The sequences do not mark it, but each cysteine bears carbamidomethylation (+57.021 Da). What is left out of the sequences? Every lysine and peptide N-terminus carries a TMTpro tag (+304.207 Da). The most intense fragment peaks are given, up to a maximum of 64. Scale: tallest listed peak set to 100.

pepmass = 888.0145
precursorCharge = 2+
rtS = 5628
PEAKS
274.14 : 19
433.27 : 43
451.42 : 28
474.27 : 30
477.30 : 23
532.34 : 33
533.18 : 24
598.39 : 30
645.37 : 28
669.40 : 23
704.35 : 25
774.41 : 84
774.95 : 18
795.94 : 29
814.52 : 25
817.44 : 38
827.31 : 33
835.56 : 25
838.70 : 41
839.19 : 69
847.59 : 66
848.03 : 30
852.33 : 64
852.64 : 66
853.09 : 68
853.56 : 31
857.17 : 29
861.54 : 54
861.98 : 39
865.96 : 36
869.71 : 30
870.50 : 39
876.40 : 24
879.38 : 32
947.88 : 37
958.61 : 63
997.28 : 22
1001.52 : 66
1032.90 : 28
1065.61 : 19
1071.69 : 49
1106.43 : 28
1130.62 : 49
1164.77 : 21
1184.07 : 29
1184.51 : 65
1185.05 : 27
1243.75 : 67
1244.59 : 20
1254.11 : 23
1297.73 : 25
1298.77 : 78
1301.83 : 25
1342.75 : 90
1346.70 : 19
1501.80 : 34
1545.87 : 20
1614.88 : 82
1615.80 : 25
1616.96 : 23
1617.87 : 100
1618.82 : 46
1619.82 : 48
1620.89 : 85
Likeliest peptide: QVLELALTEAEVR
Reliability: 99%
Modified residues: only the fixed ones | Error: -0.9 ppm | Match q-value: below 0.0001 | From protein: Lon protease (lon, A0A291QFG1) | Precursor neutral mass: 1774.014 Da | Order not shown by the fragments: L5-A6, T8-E9, A10-E11, V12-R13
Ion assignments: 274.14 [y2], 474.27 [y4], 704.35 [y6], 817.44 [y7], 1001.52 [y9], 1130.62 [y10], 1243.75 [y11], 1342.75 [y12], 433.27 [b1], 532.34 [b2], 645.37 [b3], 774.41 [b4], 958.61 [b6], 1071.69 [b7], 1301.83 [b9], 1501.80 [b11], 870.50 [b5-17], 879.38 [prec-18(2+)], 1244.59 [y11 13C]

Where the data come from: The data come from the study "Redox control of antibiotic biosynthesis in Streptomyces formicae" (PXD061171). This one is from Streptomyces formicae. Recorded for this sample: material: whole-cell biomass; medium: SFM agar; time: 5 days growth. Proteolysis: trypsin. Mass spectrometer Orbitrap Eclipse, fragmentation CID. Fragment m/z values are accurate only to about 0.5.